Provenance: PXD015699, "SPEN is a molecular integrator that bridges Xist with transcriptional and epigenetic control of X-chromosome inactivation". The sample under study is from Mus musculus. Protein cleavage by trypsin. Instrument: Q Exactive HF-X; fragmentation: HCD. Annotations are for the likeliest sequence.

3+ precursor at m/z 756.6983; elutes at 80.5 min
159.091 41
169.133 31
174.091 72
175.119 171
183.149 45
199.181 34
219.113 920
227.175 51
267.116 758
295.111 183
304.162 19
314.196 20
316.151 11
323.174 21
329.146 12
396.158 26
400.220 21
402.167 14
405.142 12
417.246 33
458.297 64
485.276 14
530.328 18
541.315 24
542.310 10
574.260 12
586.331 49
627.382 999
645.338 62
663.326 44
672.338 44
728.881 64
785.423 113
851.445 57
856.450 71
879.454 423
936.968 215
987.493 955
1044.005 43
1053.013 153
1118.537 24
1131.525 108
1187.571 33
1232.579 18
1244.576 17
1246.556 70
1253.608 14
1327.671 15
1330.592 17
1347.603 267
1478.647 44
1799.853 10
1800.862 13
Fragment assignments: 175.119 y(1) +R | 304.162 y(2) +E | 417.246 y(3) +L | 530.328 y(4) +L | 627.382 y(5) +P | 314.196 y(5)++ | 856.450 y(7) +ND | 987.493 y(8) +M | 1187.571 y(10) +EA | 672.338 y(11)++ +R | 728.881 y(12)++ +L | 785.423 y(13)++ +L | 879.454 y(15)++ +GM | 936.968 y(16)++ +D | 1053.013 y(18)++ +MT | 295.111 b(2) +YM | 396.158 b(3) +T | 400.220 y(3)-NH3 | 1044.005 y(18)-H2O++ | 267.116 a(2) | 199.181 int(LL-CO) | 227.175 int(LL) | 405.142 int(MTDG)
Rank 1: YMTDGMLLREAMNDPLLER
Confidence: high
Mods: none; Matched intensity: 68%; Cleavages seen: 15 of 18; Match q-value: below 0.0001; Protein match: ATP-dependent RNA helicase DHX15 (Dhx15, O35286); Species: Mus musculus; Neutral mass: 2267.073 Da